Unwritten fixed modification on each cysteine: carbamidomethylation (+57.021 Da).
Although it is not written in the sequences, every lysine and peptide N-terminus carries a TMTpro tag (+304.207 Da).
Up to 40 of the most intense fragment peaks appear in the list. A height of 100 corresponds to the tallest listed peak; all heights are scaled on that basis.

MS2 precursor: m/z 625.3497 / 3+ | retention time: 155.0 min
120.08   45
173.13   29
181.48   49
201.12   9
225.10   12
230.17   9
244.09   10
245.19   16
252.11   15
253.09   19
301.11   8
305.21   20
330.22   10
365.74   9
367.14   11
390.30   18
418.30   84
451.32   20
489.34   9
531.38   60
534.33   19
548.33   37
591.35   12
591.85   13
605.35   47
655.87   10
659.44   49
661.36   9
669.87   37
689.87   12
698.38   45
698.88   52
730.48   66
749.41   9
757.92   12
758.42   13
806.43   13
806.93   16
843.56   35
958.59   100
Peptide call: LIQAIDHNEGFSLI
Match probability: 99%
Formula: C79[13C]7H137N19[15N]2O25 | Precursor mass error: +0.1 ppm | Matched intensity: 82% | Backbone bonds with an ion: 11 of 13 | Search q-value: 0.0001 | Measured neutral mass: 1873.027 Da
Fragment matches:
120.08  immonium F
173.13  int SL-CO
201.12  int SL
225.10  int DH-CO
244.09  int NE
245.19  y2
252.11  int HN
253.09  int DH
301.11  int NEG
305.21  tag ion
367.14  int DHN
390.30  a1
418.30  b1
531.38  b2
548.33  b7++
605.35  b8++
659.44  b3
661.36  b9-NH3++
669.87  b9++
689.87  b10-NH3++
698.38  b10++
698.88  b10++ isotope
730.48  b4
806.43  b12-H2O++
806.93  b12-H2O++ isotope
843.56  b5
958.59  b6

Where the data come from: The study's record names Homo sapiens and Mus musculus. Recorded for this sample: run type: fraction series; material: hippocampus; tmt channels: wild type and Crbn knockout mice (4 each); fraction: 14. Digestion: trypsin. Run on Orbitrap Eclipse, fragmented with HCD.